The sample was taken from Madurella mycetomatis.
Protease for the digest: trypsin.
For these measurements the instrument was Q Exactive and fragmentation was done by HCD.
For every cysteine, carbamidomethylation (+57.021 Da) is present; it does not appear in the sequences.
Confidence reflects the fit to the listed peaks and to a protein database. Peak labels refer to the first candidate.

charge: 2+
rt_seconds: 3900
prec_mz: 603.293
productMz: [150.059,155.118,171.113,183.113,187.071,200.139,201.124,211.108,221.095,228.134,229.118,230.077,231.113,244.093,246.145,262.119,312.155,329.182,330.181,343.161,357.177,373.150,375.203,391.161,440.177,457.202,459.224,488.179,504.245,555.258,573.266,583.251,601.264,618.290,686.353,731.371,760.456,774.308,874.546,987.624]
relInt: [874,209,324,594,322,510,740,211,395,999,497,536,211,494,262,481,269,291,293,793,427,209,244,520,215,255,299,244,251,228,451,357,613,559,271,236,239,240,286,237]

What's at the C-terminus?
Asparagine [N].

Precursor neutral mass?
1204.571 Da, obtained as 2 × (m/z − 1.00728).

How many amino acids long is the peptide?
Number of residues: 11.

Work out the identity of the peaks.
y2	246.145
b2	171.113
b3	228.134
b4	357.177
b5	504.245
b6	618.290
b7	731.371
y2-NH3	229.118
y3-H2O	343.161
y4-H2O	457.202
b6-NH3	601.264
a3	200.139
a4	329.182
int. GGE	244.093
int. EFN-H2O	373.150
int. FNL	375.203
int. EFN	391.161

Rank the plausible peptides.
* IGGEFNLNDLN: 0.99

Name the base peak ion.
The identity of the m/z 228.134 peak is b3: the first 3 residues (IGG), charge 1+.

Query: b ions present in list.
b2, b3, b4, b5, b6 and b7.